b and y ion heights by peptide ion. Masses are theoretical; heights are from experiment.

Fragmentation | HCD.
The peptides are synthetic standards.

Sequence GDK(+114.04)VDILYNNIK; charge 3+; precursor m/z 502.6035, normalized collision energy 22
992.541:2(y8) 877.514:4(y7) 855.457:10(b7) 764.430:32(y6) 742.373:64(b6)
667.377:2(y10++) 651.346:100(y5) 629.289:28(b5) 514.262:5(b4) 488.283:19(y4)
439.261:2(y7++) 428.232:4(b7++) 415.194:3(b3) 382.719:19(y6++) 374.240:2(y3)
371.690:7(b6++) 326.177:8(y5++) 315.148:3(b5++) 173.056:1(b2) 147.113:2(y1)

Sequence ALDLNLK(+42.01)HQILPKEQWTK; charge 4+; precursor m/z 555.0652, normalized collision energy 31
1142.657:6(y9) 1029.573:13(y8) 916.489:98(y7) 903.007:55(y14++) 845.986:27(y13++)
819.436:4(y6) 789.444:41(y12++) 716.072:5(y17+++) 704.391:43(y11++) 691.341:15(y5)
678.377:100(y16+++) 640.366:29(b6) 640.035:38(y15+++) 635.861:5(y10++) 602.340:41(y14+++)
564.326:7(y13+++) 562.298:4(y4) 515.290:8(y8++) 458.748:40(y7++) 434.240:4(y3)
300.155:15(b3) 248.160:7(y2) 185.128:38(b2) 147.113:17(y1)

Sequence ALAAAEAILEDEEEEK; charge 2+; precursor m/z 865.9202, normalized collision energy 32
1546.712:10(y14) 1475.675:13(y13) 1404.638:30(y12) 1333.601:32(y11) 1204.558:45(y10)
1133.521:44(y9) 1020.437:82(y8) 907.353:46(y7) 824.488:1(b9) 778.310:33(y6)
711.404:10(b8) 663.283:25(y5) 598.320:34(b7) 534.241:22(y4) 527.282:41(b6)
405.198:14(y3) 398.240:23(b5) 327.203:50(b4) 276.155:14(y2) 256.166:100(b3)
185.128:78(b2) 147.113:7(y1)

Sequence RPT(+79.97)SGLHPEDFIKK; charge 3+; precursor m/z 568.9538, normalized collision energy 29
876.483:100(y7) 829.372:50(b7) 779.874:21(b13++) 779.430:11(y6) 715.827:33(b12++)
692.313:52(b6) 659.285:81(b11++) 650.387:10(y5) 635.843:28(y11++) 585.751:50(b10++)
535.360:10(y4) 528.237:9(b9++) 507.274:14(y8++) 438.745:80(y7++) 415.189:42(b7++)
275.208:25(y2) 254.161:74(b2) 147.113:70(y1)

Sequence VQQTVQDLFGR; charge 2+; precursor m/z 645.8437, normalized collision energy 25
1063.553:100(y9) 1059.547:2(b9) 935.495:55(y8) 912.479:2(b8) 834.447:28(y7)
799.394:2(b7) 735.378:53(y6) 684.367:2(b6) 607.320:21(y5) 596.309:13(y10++)
556.309:7(b5) 532.280:17(y9++) 492.293:12(y4) 457.241:12(b4) 379.209:17(y3)
368.193:2(y6++) 356.193:20(b3) 232.140:17(y2) 228.134:81(b2) 175.119:2(y1)

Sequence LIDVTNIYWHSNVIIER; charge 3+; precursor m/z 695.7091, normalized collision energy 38
1543.802:4(y12) 1429.759:4(y11) 1316.675:57(y10) 1153.611:67(y9) 967.532:100(y8)
830.473:91(y7) 743.441:19(y6) 715.383:3(y11++) 629.398:12(y5) 577.309:10(y9++)
530.330:15(y4) 484.270:30(y8++) 417.246:18(y3) 342.202:42(b3) 304.162:13(y2)
227.175:34(b2) 175.119:40(y1)